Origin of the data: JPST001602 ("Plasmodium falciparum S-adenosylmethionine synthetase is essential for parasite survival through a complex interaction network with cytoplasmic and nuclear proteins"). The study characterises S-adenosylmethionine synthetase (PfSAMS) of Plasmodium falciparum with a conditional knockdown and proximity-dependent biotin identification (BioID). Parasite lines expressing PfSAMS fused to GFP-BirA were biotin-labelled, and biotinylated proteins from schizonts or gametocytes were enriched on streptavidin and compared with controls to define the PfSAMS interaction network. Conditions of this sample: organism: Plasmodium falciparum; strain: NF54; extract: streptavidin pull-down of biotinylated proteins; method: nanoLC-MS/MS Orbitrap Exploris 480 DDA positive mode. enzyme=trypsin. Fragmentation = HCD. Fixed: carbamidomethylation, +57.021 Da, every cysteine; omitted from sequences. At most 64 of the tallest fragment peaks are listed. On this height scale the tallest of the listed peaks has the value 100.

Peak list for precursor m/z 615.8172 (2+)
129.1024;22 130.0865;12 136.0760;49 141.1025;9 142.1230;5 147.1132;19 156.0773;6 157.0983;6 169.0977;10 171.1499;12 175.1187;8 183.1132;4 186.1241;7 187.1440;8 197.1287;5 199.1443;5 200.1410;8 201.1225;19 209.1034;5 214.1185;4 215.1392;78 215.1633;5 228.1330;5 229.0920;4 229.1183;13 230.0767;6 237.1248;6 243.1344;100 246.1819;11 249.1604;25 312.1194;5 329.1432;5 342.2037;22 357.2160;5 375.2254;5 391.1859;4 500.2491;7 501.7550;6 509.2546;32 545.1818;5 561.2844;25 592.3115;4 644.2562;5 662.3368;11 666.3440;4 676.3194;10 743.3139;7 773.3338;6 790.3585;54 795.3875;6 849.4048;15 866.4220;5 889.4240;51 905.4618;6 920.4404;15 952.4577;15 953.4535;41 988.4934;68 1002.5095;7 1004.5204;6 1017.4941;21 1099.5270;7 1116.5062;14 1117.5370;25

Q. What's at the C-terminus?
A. Residue: lysine (K).

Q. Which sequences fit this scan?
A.
1. IEVVNDGEEVK (prob. 0.99)

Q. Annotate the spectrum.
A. 147.1132 y(1) | 246.1819 y(2) | 375.2254 y(3) | 561.2844 y(5) | 676.3194 y(6) | 790.3585 y(7) | 889.4240 y(8) | 988.4934 y(9) | 1117.5370 y(10) | 243.1344 b(2) | 342.2037 b(3) | 129.1024 y(1)-H2O | 130.0865 y(1)-NH3 | 357.2160 y(3)-H2O | 773.3338 y(7)-NH3 | 1099.5270 y(10)-H2O | 215.1392 a(2) | 171.1499 int. VV-CO | 186.1241 int. VN-CO | 199.1443 int. VV | 201.1225 int. EV-CO | 214.1185 int. VN | 229.1183 int. EV | 230.0767 int. ND | 329.1432 int. VND

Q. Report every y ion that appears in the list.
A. y1, y2, y3, y5, y6, y7, y8, y9 and y10.

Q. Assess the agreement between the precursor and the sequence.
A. The deviation from the calculated m/z of 615.8142 is +4.8 ppm.

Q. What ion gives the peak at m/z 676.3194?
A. m/z: 676.3194 | Ion: y(6) | Description: the last 6 residues (DGEEVK), charge 1+